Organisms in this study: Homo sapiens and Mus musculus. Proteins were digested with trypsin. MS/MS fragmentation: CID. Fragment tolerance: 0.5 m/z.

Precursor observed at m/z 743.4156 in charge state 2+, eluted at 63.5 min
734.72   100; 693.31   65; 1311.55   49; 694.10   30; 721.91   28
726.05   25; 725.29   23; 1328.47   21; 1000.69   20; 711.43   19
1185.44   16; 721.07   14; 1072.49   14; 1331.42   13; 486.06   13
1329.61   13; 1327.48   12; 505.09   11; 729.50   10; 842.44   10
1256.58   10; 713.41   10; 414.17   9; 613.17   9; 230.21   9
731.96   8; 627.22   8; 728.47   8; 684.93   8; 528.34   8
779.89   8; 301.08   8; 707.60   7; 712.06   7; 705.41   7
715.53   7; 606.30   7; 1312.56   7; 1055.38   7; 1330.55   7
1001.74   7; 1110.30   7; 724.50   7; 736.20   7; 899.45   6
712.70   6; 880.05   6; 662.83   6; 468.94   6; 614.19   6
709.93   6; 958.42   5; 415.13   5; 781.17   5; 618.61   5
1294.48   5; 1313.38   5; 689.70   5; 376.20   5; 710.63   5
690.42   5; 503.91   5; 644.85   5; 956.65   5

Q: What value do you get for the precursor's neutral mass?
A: Neutral mass = 2 × (m/z − 1.00728) = 1484.817 Da.

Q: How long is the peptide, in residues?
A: Its length is 12 residues.

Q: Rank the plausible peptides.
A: (+229.16)-AINSNLGTPVDR - 99%

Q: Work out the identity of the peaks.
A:
- 301.08: b1
- 414.17: b2
- 486.06: y4
- 528.34: b3
- 627.22: y6-NH3
- 711.43: b5-H2O
- 729.50: b5
- 734.72: p-H2O(2+)
- 842.44: b6
- 899.45: b7
- 958.42: y9
- 1000.69: b8
- 1001.74: b8 isotope
- 1055.38: y10-NH3
- 1072.49: y10
- 1185.44: y11
- 1294.48: b11-NH3
- 1311.55: b11
- 1312.56: b11 isotope

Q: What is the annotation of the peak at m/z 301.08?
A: m/z 301.08 is labelled b1, which refers to the first residue (A), charge 1+.